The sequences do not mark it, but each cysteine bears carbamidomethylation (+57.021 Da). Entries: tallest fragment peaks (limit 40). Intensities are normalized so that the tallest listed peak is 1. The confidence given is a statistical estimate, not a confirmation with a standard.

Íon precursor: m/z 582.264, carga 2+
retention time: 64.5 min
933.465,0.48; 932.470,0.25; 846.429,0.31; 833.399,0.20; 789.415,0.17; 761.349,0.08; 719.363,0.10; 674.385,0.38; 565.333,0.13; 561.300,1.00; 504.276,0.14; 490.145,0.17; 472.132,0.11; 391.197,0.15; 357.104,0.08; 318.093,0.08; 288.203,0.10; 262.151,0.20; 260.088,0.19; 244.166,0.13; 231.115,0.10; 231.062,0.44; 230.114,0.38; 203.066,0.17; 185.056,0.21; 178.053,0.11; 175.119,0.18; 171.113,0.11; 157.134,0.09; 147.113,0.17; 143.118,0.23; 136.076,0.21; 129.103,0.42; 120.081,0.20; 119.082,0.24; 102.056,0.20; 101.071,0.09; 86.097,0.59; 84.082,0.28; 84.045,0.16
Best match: DDSGDIGLESR, confident, 99%
PTMs: none
Chemical formula: C45H74N14O22
Monoisotopic mass: 1162.5102 Da
Backbone bonds with an ion: 9 of 10
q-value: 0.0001
Species: Saccharomyces cerevisiae
Precursor neutral mass: 1162.513 Da
Residues whose order the peaks leave open: none
Annotated peaks: y5 at 561.300; imm L/I at 86.097; y9 at 933.465; b2 at 231.062; y6 at 674.385; y8 at 846.429; int IG-CO at 143.118; imm E at 102.056; y2 at 262.151; int DSG at 260.088; y1 at 175.119; y7 at 789.415; b5 at 490.145; a2 at 203.066; imm E-H2O at 84.045; y3 at 391.197; y4 at 504.276; b5-H2O at 472.132; int IG at 171.113; b3 at 318.093; b4-H2O at 357.104

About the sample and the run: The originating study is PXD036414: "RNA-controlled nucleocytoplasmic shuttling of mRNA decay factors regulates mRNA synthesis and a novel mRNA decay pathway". Sample from Saccharomyces cerevisiae. Sample conditions: treatment: anti-FLAG pull-down (bait Xrn1-FLAG); extract: SDS-PAGE in-gel tryptic digest. Peptides were generated by digestion with trypsin. Setup: Q Exactive, HCD.